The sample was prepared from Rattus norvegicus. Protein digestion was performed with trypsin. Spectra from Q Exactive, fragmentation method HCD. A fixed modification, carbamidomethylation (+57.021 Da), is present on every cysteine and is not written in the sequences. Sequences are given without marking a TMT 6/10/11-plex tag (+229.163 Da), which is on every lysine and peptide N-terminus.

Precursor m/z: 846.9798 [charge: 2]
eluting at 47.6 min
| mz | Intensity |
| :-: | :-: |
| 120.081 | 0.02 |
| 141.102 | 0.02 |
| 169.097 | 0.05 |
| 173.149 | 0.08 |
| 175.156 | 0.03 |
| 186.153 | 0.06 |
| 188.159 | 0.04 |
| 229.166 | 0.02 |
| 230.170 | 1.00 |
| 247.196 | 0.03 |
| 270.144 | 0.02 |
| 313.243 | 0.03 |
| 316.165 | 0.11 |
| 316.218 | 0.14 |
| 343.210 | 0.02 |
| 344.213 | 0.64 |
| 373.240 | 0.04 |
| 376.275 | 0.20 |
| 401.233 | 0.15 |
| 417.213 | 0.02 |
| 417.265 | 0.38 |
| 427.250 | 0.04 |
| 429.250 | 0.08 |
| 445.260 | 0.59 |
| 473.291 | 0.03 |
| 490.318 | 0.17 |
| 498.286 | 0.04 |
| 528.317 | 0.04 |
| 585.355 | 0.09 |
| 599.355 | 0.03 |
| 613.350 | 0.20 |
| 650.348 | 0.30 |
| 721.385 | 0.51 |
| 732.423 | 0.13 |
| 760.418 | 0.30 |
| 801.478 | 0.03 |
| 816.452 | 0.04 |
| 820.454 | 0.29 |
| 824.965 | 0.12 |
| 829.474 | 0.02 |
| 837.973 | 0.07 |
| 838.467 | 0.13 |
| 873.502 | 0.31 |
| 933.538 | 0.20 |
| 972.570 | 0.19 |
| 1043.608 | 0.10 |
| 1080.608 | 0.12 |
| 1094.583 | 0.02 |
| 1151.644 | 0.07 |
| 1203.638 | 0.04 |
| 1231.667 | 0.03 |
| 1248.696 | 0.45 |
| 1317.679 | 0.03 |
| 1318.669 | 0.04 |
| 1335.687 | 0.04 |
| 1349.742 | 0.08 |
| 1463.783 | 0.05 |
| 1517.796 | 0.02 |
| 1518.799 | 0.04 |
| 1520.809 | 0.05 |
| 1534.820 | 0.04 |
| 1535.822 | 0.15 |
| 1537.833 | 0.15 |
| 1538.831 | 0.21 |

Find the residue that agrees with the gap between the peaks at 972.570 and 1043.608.
The interval measures 71.038 and matches alanine (A), residue mass 71.037.

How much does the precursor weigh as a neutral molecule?
1691.945 Da, i.e. (m/z − 1.00728) × 2.

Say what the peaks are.
y1 +K = 376.275, y2 +N = 490.318, y3 +C = 650.348, y4 +A = 721.385, y5 +V = 820.454, y6 +L = 933.538, y7 +F = 1080.608, y8 +A = 1151.644, y9 +P = 1248.696, y10 +T = 1349.742, b1 +N = 344.213, b2 +T = 445.260, b4 +PA = 613.350, b5 +F = 760.418, b6 +L = 873.502, b7 +V = 972.570, b8 +A = 1043.608, b9 +C = 1203.638, b10 +N = 1317.679, y2-NH3 = 473.291, y9-NH3 = 1231.667, b2-H2O = 427.250, a1 = 316.218, a2 = 417.265, a4 = 585.355, a5 = 732.423, precursor-H2O++ = 837.973, precursor-NH3++ = 838.467, internal-PA-CO = 141.102, internal-PA = 169.097, internal-TPA = 270.144, internal-PAF = 316.165, internal-TPAF = 417.213, internal-PAFL = 429.250, internal-PAFLV = 528.317, internal-PAFLVA = 599.355, imm(F) = 120.081, whole tag = 230.170

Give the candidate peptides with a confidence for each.
NTPAFLVACNK
ID confidence: near certain
Could also be: none in contention

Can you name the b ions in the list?
b1, b2, b4, b5, b6, b7, b8, b9 and b10.